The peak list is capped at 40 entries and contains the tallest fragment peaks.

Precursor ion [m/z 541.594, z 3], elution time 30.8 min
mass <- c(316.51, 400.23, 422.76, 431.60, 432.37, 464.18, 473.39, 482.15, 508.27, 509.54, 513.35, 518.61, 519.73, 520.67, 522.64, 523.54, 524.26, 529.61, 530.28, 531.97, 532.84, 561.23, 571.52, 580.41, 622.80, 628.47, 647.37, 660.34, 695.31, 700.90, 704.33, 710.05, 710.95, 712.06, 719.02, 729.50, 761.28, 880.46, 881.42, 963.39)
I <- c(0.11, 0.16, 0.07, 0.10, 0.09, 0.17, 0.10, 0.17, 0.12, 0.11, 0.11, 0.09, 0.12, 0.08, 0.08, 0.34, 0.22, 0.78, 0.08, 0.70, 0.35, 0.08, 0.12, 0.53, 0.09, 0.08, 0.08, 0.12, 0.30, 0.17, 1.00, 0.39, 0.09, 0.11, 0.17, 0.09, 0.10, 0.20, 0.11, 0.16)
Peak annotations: y10++ = 531.97, y11++ = 580.41, b13++ or y13-H2O++ = 710.05, y9++ = 482.15, b4 = 464.18, y13++ = 719.02, y9 = 963.39, b6 = 660.34, y9-H2O++ = 473.39, b7 or y7 = 761.28, y8++ or b8++ = 431.60, y6 = 647.37, y12-H2O++ = 628.47, b5 = 561.23
Call: GEYNPVTTNNTEVGK
Est. probability: 0.99
Not ruled out: none close
Chemical formula: C68H107N19O27
Calculated monoisotopic mass: 1621.7584 Da
Matched intensity: 36%
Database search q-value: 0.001
Neutral mass: 1621.760 Da
Residues whose order the peaks leave open: G1-E2, Y3-N4, T7-N9, N10-K15

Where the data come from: Digestion protease: trypsin. MS instrument: LTQ Orbitrap Velos | fragmentation: CID. Low-resolution MS/MS; allow 0.5 m/z on fragment masses.